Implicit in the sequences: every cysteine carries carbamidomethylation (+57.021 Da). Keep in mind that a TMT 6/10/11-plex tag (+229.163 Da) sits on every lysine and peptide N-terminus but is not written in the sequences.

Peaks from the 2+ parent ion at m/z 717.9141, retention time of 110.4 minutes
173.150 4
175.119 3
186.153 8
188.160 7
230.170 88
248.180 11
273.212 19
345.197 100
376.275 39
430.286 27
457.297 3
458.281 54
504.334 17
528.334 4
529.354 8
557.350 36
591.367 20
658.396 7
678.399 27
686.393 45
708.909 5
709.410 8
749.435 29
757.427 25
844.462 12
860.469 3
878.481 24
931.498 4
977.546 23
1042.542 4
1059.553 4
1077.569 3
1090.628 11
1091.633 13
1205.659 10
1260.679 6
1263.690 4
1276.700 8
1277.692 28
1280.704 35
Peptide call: DIVEASSQK
Probability correct: 99%
Modifications: only the fixed ones
Share of listed intensity explained: 80%
Protein: Cap-specific mRNA (nucleoside-2'-O-)-methyltransferase 1 (CMTR1, Q8N1G2)
Taxon: Homo sapiens
Matched peaks: 230.17: cleaved tag, 345.20: b1, 376.28: y1, 430.29: a2, 458.28: b2, 504.33: y2, 529.35: a3, 557.35: b3, 591.37: y3, 658.40: a4, 678.40: y4, 686.39: b4, 708.91: precursor-H2O 2+, 709.41: precursor-H2O 2+ isotope, 749.44: y5, 757.43: b5, 844.46: b6, 860.47: y6-H2O, 878.48: y6, 931.50: b7, 977.55: y7, 1059.55: b8, 1090.63: y8, 1091.63: y8 isotope

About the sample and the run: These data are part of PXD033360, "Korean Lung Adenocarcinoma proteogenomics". In terms of species, the sample is from Homo sapiens. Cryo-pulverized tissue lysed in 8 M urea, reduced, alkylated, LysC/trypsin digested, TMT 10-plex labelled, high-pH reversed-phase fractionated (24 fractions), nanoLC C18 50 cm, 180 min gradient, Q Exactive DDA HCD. Enzyme: trypsin. Acquired on Q Exactive with HCD.